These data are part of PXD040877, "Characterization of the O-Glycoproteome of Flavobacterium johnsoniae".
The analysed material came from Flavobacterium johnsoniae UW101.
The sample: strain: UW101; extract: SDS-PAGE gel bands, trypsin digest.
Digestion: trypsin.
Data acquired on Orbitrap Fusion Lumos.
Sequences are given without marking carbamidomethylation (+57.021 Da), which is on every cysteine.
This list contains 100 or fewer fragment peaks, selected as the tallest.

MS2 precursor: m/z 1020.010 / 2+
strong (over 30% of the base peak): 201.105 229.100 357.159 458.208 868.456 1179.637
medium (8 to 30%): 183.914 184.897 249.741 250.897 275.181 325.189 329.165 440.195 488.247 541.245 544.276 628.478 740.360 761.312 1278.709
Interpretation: (+26)-MAQTTSDVPITPAGVYSFK
Certainty: 0.40
Also possible: something unlisted (confidence 0.60)
Ion assignments:
544.28: y4
868.46: y8
1179.64: y11
1278.71: y12
229.10: b2
357.16: b3
458.21: b4
761.31: b7
440.20: b4-H2O
541.25: b5-H2O
201.11: a2
329.17: a3
325.19: internal PAGV
488.25: internal PAGVY